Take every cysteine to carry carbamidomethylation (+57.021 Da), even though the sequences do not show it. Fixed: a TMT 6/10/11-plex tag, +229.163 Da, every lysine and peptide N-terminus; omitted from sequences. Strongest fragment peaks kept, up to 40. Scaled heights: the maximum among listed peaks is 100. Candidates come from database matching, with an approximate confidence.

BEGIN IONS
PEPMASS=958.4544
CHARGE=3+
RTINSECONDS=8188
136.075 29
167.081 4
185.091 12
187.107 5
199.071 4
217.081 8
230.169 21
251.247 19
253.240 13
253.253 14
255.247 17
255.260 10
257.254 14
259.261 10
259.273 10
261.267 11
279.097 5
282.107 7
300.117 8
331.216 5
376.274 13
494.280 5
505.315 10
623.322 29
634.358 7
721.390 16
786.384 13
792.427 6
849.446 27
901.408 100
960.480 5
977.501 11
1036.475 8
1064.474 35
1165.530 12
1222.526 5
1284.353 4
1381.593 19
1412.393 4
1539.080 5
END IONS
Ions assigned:
376.274  y1
505.315  y2
634.358  y3
721.390  y4
792.427  y5
849.446  y6
977.501  y7
331.216  b1
494.280  b2
623.322  b3
786.384  b4
901.408  b5
1064.474  b6
1165.530  b7
1381.593  b9
960.480  y7-NH3
1036.475  a6
199.071  internal TD-H2O
217.081  internal TD
279.097  internal YD
136.075  immonium Y
230.169  intact tag
Rank 1: TYEYDYTTDVDTTVQGASEEK - high
Mods: only the fixed ones
Intensity explained: 69%
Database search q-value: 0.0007
Residues the ladder does not order: T8-D9, V10-V14

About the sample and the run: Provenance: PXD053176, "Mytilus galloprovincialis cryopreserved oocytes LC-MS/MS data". Source organism: Mytilus galloprovincialis. Sample details: material: oocytes; multiplexed conditions: seawater control, DMSO 1.5 M, ethylene glycol 1.5 M, each cryoprotectant with flash freezing or monitored slow freezing; fraction: 1. The digestion used trypsin. The mass spectrometer was LTQ Orbitrap Elite.